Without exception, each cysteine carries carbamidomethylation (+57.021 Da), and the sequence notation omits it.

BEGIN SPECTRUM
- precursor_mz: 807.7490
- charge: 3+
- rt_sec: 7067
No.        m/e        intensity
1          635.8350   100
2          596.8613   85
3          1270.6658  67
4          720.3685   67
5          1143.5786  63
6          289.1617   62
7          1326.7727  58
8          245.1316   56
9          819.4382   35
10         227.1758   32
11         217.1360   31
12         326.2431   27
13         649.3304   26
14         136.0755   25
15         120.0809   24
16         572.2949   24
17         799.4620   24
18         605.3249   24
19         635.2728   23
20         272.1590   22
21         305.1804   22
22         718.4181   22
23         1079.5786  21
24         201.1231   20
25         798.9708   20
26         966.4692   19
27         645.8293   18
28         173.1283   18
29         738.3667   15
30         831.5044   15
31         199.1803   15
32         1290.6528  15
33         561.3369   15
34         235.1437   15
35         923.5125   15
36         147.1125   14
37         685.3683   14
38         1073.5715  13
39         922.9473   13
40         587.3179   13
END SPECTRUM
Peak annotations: 147.1125 -> y1, 305.1804 -> y3, 649.3304 -> y7, 720.3685 -> y8, 819.4382 -> y9, 738.3667 -> y15 2+, 201.1231 -> b2, 605.3249 -> b6, 718.4181 -> b7, 831.5044 -> b8, 587.3179 -> b6-H2O, 173.1283 -> a2, 272.1590 -> internal-TVA, 120.0809 -> F immonium
Ranking: {"LSGSFILIDPETNNTVAGGMVTGK": "probable, 90%"}
Modified residues: none
Chemical formula: C105H173N27O36S
Calculated monoisotopic mass: 2420.2257 Da
Bonds covered: 10 of 23
Precursor neutral mass: 2420.225 Da
Order not shown by the fragments: L1-S2, G3-I6, P10-T15, G18-V21, T22-G23

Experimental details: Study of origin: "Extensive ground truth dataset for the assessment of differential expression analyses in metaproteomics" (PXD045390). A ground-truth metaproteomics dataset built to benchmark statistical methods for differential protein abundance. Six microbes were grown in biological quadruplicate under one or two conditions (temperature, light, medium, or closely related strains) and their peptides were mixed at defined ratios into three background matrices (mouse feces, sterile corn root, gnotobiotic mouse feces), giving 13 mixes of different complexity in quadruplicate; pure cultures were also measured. Proteolytic enzyme: trypsin. For these measurements the instrument was Orbitrap Exploris 480 and fragmentation was done by HCD.